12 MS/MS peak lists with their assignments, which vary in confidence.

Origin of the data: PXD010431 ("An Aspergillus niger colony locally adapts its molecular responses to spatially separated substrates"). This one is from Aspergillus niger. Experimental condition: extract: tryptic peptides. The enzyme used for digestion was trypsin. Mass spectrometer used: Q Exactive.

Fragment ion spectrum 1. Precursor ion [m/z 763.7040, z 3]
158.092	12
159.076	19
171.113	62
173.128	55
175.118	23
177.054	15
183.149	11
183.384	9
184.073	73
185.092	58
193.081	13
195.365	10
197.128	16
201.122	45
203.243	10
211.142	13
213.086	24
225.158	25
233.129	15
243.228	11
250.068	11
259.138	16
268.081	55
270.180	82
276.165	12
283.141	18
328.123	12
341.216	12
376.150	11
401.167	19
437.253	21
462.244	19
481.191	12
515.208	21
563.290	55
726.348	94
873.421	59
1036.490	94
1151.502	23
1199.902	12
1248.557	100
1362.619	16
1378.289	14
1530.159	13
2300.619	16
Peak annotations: y1 +R = 175.118 | y2 +T = 276.165 | y3 +W = 462.244 | y4 +T = 563.290 | y5 +Y = 726.348 | y6 +F = 873.421 | y7 +Y = 1036.490 | y8 +D = 1151.502 | y9 +P = 1248.557 | y10 +N = 1362.619 | b2 +GI = 171.113 | b3 +V = 270.180 | y1-NH3 = 158.092 | y2-NH3 = 259.138 | internal AS = 159.076 | internal SP = 185.092 | internal PD = 213.086 | internal PDY = 376.150 | internal PSTD = 401.167 | internal PSTDN = 515.208
Sequence: GIVVASPSTDNPDYFYTWTR, 99%

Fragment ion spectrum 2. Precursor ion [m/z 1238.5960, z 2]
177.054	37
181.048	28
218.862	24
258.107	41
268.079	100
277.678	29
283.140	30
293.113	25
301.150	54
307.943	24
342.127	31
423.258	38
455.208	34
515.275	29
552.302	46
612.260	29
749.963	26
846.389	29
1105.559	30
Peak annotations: y3 +YIK = 423.258 | y4 +E = 552.302 | y9 = 1105.559 | b3 +NSV = 301.150 | b3-H2O = 283.140 | internal EGA = 258.107 | internal PDE = 342.127
Sequence: NSVEGAEADAGVGVNPDELVEYIK with an M+1 precursor, 55% / something else, 45%

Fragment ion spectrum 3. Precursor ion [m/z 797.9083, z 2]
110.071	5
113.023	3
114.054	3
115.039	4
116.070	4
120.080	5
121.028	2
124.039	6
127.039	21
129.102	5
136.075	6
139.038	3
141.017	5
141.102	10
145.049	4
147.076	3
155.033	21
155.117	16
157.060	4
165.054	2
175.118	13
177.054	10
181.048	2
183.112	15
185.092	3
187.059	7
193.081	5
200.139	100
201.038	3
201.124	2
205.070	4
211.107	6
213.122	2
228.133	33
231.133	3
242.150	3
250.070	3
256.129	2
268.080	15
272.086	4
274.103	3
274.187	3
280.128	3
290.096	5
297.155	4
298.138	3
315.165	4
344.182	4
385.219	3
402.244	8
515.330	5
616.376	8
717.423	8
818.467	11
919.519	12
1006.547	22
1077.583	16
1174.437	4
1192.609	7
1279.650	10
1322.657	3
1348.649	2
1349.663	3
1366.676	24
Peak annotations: y1 +R = 175.118 | y2 +V = 274.187 | y3 +Q = 402.244 | y4 +I = 515.330 | y5 +T = 616.376 | y6 +T = 717.423 | y7 +T = 818.467 | y8 +T = 919.519 | y9 +S = 1006.547 | y10 +A = 1077.583 | y11 +D = 1192.609 | y12 +S = 1279.650 | y13 +S = 1366.676 | b2 +NI = 228.133 | b3 +S = 315.165 | y3-NH3 = 385.219 | y13-H2O = 1348.649 | y13-NH3 = 1349.663 | b2-NH3 = 211.107 | b3-H2O = 297.155 | b3-NH3 = 298.138 | a2 = 200.139 | internal IS-H2O = 183.112 | internal IS = 201.124 | internal IQ = 242.150 | internal SSD-H2O = 272.086 | internal SDA = 274.103 | internal SSD = 290.096
Sequence: NISSDASTTTTIQVR with an M+1 precursor, 99%

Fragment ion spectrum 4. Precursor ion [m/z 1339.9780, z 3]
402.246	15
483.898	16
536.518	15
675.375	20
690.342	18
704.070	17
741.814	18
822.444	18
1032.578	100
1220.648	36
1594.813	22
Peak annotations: y3 +INR = 402.246 | y6 +SSV = 675.375 | y7 +F = 822.444 | y9 +PI = 1032.578 | y11 +ST = 1220.648
Sequence: GYPDVAANGDNIAEYNAGEFILEGGTSASTPIFSSVINR with an M+1 precursor, 35% / GYPDVAAN(+0.98)GDNIAEYNAGEFILEGGTSASTPIFSSVINR, 15% / something else, 50%
Either deamidation, or the instrument picked a heavier isotope.

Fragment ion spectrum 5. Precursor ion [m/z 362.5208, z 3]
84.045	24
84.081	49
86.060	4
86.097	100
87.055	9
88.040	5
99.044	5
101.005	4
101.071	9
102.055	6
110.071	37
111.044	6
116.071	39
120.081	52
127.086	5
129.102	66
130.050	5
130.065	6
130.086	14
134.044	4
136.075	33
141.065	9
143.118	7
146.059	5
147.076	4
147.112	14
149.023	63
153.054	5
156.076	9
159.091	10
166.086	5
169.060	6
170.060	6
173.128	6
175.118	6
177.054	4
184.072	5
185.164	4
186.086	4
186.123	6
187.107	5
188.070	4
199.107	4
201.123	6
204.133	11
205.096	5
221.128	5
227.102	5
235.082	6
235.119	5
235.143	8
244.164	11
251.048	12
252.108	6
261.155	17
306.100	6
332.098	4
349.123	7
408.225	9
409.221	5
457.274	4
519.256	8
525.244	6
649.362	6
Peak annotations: y1 +K = 147.112 | y2 +G = 204.133 | y3 +G = 261.155 | y4 +F = 408.225 | y6 +LQ = 649.362 | b2 +AN = 186.086 | y1-H2O = 129.102 | y1-NH3 = 130.086 | y2-H2O = 186.123 | y2-NH3 = 187.107 | y5-NH3 = 519.256 | b2-NH3 = 169.060 | Q-NH3 immonium = 84.045 | K-NH3 immonium = 84.081 | L/I immonium = 86.097 | N immonium = 87.055 | Q immonium = 101.071 | H immonium = 110.071 | F immonium = 120.081
Sequence: ANNHLQFGGK, 95%

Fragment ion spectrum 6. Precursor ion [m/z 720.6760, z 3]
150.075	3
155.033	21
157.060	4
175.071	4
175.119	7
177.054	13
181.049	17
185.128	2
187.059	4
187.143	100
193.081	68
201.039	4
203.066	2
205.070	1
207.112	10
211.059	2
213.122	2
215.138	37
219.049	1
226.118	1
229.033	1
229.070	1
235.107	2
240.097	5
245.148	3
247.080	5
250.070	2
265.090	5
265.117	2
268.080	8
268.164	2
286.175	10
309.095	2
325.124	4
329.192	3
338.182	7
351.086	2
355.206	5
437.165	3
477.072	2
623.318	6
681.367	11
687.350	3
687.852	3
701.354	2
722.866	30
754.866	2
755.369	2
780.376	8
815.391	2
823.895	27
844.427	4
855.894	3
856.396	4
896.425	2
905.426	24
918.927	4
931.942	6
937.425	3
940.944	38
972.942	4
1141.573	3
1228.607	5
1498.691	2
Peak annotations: y1 +R = 175.119 | y13^2 = 754.866 | y15^2 +SD = 855.894 | y17^2 +AY = 972.942 | b2 +TL = 215.138 | b3 +A = 286.175 | b9 = 937.425 | y3-CH4SO = 355.206 | y6-CH4SO = 681.367 | y7-CH4SO = 844.427 | y13-CH4SO^2 = 722.866 | y15-CH4SO^2 = 823.895 | y17-CH4SO^2 = 940.944 | b3-H2O = 268.164 | a2 = 187.143 | internal AYSD = 437.165 | y13^2 isotope = 755.369 | y15^2 isotope = 856.396
Sequence: TLAYSDAQSGTRYPQTPM(+15.99)R with an M+1 precursor, 60% / something else, 40%

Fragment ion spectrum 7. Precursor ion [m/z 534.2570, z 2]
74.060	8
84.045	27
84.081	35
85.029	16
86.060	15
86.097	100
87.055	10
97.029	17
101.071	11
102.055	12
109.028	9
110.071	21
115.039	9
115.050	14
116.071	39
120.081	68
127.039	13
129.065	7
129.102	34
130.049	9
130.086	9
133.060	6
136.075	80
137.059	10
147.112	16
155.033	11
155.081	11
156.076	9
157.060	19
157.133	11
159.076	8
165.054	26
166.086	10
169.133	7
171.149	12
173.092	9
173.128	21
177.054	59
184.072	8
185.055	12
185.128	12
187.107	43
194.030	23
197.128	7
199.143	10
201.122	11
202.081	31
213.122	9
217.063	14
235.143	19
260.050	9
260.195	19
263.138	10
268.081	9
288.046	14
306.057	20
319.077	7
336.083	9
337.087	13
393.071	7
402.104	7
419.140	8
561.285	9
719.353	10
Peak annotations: y1 +K = 147.112 | y2 +L = 260.195 | y5 +ADD = 561.285 | y7 +GT = 719.353 | b2 +SN = 202.081 | y1-H2O = 129.102 | y1-NH3 = 130.086 | b2-H2O = 184.072 | b2-NH3 = 185.055 | T immonium = 74.060 | K-NH3 immonium = 84.081 | L/I immonium = 86.097 | N immonium = 87.055 | F immonium = 120.081
Sequence: SNFGTADDLK, 80% / something else, 20%

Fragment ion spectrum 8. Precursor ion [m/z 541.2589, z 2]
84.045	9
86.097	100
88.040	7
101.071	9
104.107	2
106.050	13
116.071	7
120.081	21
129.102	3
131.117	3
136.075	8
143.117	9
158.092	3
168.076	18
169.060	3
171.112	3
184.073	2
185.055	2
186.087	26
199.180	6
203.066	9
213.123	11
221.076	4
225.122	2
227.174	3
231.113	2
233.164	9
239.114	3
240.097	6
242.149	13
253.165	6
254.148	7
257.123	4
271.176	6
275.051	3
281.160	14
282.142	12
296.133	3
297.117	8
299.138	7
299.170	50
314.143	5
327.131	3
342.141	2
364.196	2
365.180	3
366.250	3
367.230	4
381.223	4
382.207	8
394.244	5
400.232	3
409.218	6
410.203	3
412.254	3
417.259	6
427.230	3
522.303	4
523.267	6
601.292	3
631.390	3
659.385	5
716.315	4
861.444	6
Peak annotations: y1 +S = 106.050 | y2 +D = 221.076 | b3 +FIR = 417.259 | b5 +IE = 659.385 | b7 +SD = 861.444 | y1-H2O = 88.040 | y2-H2O = 203.066 | b3-NH3 = 400.232 | a2 = 233.164 | a5 = 631.390 | E-H2O immonium = 84.045 | L/I immonium = 86.097 | F immonium = 120.081
Sequence: FIRIESDDS, 55% / something else, 45%

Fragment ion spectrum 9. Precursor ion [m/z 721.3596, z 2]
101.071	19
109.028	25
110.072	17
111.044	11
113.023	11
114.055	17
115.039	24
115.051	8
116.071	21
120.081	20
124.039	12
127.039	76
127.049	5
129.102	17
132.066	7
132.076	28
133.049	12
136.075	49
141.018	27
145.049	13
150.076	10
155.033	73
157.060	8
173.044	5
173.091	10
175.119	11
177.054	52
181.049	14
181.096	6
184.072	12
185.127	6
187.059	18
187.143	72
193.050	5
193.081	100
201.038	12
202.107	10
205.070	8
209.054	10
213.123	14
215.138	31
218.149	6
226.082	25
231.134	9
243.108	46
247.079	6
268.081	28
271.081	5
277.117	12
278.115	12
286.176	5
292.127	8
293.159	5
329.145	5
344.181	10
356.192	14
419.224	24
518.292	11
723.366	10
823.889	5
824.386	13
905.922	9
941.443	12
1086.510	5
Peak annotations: y2 +AK = 218.149 | y4 +SN = 419.224 | y5 +V = 518.292 | y9 = 1086.510 | b2 +NQ = 243.108 | b3 +L = 356.192 | y1-H2O = 129.102 | b2-NH3 = 226.082 | Q immonium = 101.071 | Y immonium = 136.075
Sequence: NQLYNYQVSNAK, 70% / something else, 30%

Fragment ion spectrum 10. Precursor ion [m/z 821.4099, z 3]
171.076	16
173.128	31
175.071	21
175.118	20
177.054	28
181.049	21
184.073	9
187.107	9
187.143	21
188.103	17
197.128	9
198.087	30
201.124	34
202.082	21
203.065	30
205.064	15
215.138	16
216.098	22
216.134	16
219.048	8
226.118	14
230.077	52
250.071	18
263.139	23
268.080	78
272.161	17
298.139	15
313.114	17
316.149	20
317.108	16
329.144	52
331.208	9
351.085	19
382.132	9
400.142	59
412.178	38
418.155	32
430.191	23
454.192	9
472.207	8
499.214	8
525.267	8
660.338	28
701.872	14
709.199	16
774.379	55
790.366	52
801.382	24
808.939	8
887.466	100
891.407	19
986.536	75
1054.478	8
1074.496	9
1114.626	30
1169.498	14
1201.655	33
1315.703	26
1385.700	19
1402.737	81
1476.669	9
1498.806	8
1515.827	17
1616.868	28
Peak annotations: y1 +R = 175.118 | y3 +GV = 331.208 | y6 +SQN = 660.338 | y7 +N = 774.379 | y8 +L = 887.466 | y9 +V = 986.536 | y10 +K = 1114.626 | y11 +S = 1201.655 | y12 +N = 1315.703 | y13 +S = 1402.737 | y13^2 = 701.872 | y14 +I = 1515.827 | y15 +T = 1616.868 | y15^2 = 808.939 | b2 +SD = 203.065 | b3 +N = 317.108 | b4 +T = 418.155 | b14 = 1476.669 | y13-NH3 = 1385.700 | y14-NH3 = 1498.806 | b4-H2O = 400.142 | b5-H2O = 499.214 | a2 = 175.071 | internal TV-CO = 173.128 | internal SN-H2O = 184.073 | internal TI-CO = 187.143 | internal NT-CO = 188.103 | internal TI-H2O = 197.128 | internal NT-H2O = 198.087 | internal TV = 201.124 | internal SN = 202.082 | internal TI = 215.138 | internal NT = 216.098 | internal SK = 216.134 | internal DN = 230.077 | internal TVN(+0.98)-H2O = 298.139 | internal TVN(+0.98) = 316.149 | internal DNTV = 430.191
Sequence: SDNTVN(+0.98)DVTISNSKVLNSQNGVR, 45% / SDNTVNDVTISNSKVLNSQNGVR with an M+1 precursor, 45%
Either deamidation, or the instrument picked a heavier isotope.

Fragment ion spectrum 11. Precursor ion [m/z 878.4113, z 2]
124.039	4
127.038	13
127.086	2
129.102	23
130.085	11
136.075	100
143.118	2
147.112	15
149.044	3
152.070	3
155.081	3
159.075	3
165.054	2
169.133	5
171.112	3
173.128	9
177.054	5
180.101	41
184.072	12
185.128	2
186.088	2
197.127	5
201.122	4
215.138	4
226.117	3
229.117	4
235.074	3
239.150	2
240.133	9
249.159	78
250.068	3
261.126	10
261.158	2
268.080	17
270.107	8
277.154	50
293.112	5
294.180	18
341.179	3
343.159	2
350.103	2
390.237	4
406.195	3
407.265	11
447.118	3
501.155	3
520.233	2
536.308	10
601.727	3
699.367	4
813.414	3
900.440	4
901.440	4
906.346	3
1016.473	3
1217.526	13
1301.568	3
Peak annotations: y1 +K = 147.112 | y2 +F = 294.180 | y3 +L = 407.265 | y4 +E = 536.308 | y5 +Y = 699.367 | y6 +N = 813.414 | y7 +S = 900.440 | y10 +SDD = 1217.526 | b2 +LY = 277.154 | b3 +L = 390.237 | y1-H2O = 129.102 | y1-NH3 = 130.085 | a2 = 249.159 | internal M(+15.99)S = 235.074 | internal LM(+15.99) = 261.126 | internal LF = 261.158 | internal YE = 293.112 | internal YEL = 406.195 | Y immonium = 136.075 | y7 isotope = 901.440
Sequence: LYLM(+15.99)SDDSNYELFK with an M+2 precursor, 99%

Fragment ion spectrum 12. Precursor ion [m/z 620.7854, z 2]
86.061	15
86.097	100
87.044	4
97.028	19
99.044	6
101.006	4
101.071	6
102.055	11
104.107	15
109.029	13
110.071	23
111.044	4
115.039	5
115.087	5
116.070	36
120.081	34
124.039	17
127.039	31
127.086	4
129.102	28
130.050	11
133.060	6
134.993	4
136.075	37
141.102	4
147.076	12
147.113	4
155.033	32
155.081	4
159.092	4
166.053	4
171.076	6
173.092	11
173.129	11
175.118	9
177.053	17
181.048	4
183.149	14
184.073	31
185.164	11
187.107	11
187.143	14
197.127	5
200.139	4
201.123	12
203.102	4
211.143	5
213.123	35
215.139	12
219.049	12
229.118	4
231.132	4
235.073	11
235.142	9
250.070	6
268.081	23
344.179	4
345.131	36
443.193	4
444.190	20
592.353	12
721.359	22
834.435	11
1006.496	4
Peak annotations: y1 +R = 175.118 | y6 = 721.359 | y7 +I = 834.435 | y9 +GD = 1006.496 | b2 +M(+15.99)S = 235.073 | b2-CH4SO = 171.076 | L/I immonium = 86.097 | W immonium = 159.092
Sequence: M(+15.99)SGDITATWSR, 50% / something else, 50%